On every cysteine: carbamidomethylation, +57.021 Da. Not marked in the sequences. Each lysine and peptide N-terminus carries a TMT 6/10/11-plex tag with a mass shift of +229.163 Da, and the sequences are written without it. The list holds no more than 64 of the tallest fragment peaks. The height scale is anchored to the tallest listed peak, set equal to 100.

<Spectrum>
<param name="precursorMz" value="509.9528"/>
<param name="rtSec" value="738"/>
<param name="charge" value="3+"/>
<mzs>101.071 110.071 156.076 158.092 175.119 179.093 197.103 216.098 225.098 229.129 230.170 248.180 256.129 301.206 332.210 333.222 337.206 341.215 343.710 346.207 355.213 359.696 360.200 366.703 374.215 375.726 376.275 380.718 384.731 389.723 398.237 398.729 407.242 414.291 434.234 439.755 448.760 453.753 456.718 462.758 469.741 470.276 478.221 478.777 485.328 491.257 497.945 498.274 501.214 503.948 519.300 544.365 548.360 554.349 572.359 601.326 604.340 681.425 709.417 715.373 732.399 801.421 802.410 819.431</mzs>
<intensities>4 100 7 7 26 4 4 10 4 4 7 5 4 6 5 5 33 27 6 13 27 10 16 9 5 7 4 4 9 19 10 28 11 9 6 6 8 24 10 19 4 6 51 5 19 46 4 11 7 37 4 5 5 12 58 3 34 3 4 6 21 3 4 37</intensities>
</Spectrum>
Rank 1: AIASHSQLGSTAR 99%
Backbone bonds with an ion: 10 of 12
Measured neutral mass: 1526.837 Da
Order not shown by the fragments: S10-A12
Ion assignments: 175.119 (y1), 434.234 (y4), 491.257 (y5), 604.340 (y6), 732.399 (y7), 366.703 (y7 2+), 819.431 (y8), 301.206 (b1), 414.291 (b2), 485.328 (b3), 572.359 (b4), 709.417 (b5), 355.213 (b5 2+), 398.729 (b6 2+), 462.758 (b7 2+), 519.300 (b8 2+), 158.092 (y1-NH3), 229.129 (y2-NH3), 715.373 (y7-NH3), 801.421 (y8-H2O), 802.410 (y8-NH3), 469.741 (y9-H2O 2+), 554.349 (b4-H2O), 346.207 (b5-H2O 2+), 389.723 (b6-H2O 2+), 453.753 (b7-H2O 2+), 544.365 (a4), 681.425 (a5), 503.948 (parent-H2O 3+), 197.103 (int(SH-CO)), 216.098 (int(SQ)), 225.098 (int(SH)), 101.071 (immonium Q), 110.071 (immonium H), 230.170 (cleaved tag)

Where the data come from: Species: Oceanidesulfovibrio marinus. Conditions of this sample: run type: fraction series; strain: CS1; material: cells. Cleavage enzyme: trypsin. The measurements used Q Exactive Plus as the mass spectrometer and HCD for fragmentation.